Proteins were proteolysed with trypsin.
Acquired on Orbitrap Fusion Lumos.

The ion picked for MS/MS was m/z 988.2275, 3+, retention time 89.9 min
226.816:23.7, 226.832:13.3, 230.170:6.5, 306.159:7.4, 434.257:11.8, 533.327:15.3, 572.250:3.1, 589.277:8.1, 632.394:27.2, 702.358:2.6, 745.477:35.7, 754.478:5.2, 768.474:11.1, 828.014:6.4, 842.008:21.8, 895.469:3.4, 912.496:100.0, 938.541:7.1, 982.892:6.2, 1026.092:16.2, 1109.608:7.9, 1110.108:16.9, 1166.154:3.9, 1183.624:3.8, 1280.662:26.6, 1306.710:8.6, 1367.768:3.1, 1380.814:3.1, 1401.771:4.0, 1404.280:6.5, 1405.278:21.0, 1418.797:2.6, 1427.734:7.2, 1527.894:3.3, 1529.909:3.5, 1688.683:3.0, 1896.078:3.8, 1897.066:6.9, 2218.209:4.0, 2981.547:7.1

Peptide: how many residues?
21 residues in total.

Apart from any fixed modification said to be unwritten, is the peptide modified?
Yes, the peptide bears a TMTpro tag on the N-terminus and a TMTpro tag on K8.

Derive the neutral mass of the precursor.
Evaluating 3 × (m/z − 1.00728) gives 2961.661 Da.

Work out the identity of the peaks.
306.159 y2, 434.257 b1, 533.327 b2, 572.250 y5-NH3, 589.277 y5, 632.394 b3, 702.358 y6, 745.477 b4, 768.474 b8^2, 842.008 b9^2, 895.469 y8-NH3, 912.496 y8, 938.541 int(PFNK[+304.2071]F), 1026.092 b13^2, 1109.608 y17^2, 1110.108 y17^2 isotope, 1166.154 y18^2, 1183.624 y11, 1280.662 y12, 1427.734 y13, 2218.209 y17

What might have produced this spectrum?
1. [+304.2071]-EVVLPFNK[+304.2071]FPGVDPLLGPEMR (confident)

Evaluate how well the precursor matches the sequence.
The error is -1.4 ppm, given a calculated m/z of 988.2288.